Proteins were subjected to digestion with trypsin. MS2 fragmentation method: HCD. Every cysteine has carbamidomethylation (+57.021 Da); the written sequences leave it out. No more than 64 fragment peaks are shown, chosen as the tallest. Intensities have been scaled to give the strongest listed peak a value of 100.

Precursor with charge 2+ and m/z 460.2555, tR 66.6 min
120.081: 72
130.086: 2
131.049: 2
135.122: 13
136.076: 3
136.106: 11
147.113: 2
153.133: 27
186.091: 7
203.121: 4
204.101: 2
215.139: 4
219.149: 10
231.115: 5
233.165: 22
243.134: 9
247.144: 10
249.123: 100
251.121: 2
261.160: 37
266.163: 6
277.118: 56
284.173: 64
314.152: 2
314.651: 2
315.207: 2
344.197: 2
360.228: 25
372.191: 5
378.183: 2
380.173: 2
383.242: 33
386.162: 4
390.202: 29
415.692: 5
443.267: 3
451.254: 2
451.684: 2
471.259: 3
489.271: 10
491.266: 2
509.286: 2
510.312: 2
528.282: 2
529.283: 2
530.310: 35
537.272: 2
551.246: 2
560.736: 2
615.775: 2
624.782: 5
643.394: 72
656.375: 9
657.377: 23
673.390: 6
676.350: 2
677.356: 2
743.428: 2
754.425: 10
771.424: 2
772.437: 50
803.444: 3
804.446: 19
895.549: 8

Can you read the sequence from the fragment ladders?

Precursor m/z 460.2555, charge 2+, neutral mass 918.496 Da.

The y-ion series, read from the C-terminus, with a start of 19.018 (water plus a proton):
y1 153.133: +134.115 = K(+6.02)
y2 284.173: +131.040 = M
y3 383.242: +99.069 = V
y4 530.310: +147.068 = F
y5 643.394: +113.084 = L/I
y6 772.437: +129.043 = E
Delta mass, final y ion to intact peptide (MH+): 147.07 = F

b-ion series, N-terminus onward, starting at 1.007 (a proton):
b2 277.118: +276.111 = a gap (could be E + F, in either order)
b3 390.202: +113.084 = L/I
b4 537.272: +147.070 = F
Subtract the last b ion from the whole peptide (MH+, less water): 364.22 = an unassigned stretch

Match = FELFVMK[+6.0201], mass (calc.) = 918.498 Da. The steps do not tell L from I, so the letters chosen there are not shown by the ladders.

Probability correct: 99%
Peak labels: 249.123 (a2); 120.081 (imm F); 643.394 (y5); 284.173 (y2); 277.118 (b2); 772.437 (y6); 261.160 (internal-LF); 530.310 (y4); 383.242 (y3); 390.202 (b3); 153.133 (y1); 360.228 (internal-LFV); 233.165 (internal-LF-28); 135.122 (y1-18); 136.106 (y1-17); 754.425 (y6-18); 247.144 (internal-FV); 489.271 (internal-ELFV); 219.149 (internal-FV-28); 243.134 (internal-EL); 266.163 (y2-18); 372.191 (b3-18); 231.115 (internal-VM); 203.121 (internal-VM-28); 215.139 (internal-EL-28); 537.272 (b4); 378.183 (internal-FVM); 491.266 (internal-LFVM); 451.254 (prec-18^2)